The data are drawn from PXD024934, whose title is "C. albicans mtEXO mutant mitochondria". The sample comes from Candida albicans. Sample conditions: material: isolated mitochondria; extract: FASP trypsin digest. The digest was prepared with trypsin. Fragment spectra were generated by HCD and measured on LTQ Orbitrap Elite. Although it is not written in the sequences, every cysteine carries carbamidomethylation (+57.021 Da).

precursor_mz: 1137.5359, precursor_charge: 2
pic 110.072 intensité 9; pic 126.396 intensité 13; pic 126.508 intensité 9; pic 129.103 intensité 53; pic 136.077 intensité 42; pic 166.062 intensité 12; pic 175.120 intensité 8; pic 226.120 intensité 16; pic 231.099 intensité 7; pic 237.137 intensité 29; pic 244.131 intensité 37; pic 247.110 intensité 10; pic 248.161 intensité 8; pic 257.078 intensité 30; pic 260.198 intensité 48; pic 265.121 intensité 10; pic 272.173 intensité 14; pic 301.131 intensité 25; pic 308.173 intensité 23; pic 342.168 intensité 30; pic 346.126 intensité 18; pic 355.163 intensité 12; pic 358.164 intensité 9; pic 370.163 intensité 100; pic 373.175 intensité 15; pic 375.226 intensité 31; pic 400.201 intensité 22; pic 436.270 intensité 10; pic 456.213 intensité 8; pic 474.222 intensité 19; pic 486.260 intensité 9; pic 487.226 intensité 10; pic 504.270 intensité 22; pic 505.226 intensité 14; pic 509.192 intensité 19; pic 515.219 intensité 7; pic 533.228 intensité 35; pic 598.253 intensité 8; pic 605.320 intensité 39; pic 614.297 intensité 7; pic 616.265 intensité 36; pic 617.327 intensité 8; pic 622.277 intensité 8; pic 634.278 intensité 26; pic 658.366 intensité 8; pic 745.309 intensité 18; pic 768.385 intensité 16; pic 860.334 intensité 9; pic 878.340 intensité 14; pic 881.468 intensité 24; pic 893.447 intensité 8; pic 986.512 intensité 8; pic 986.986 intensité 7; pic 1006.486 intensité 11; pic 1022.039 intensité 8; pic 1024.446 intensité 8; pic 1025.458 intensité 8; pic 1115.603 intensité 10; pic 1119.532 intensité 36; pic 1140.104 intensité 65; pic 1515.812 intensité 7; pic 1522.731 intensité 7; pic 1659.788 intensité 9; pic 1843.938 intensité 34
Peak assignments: no ion series assigned
Proposed sequence: unidentified
Measured neutral mass: 2273.057 Da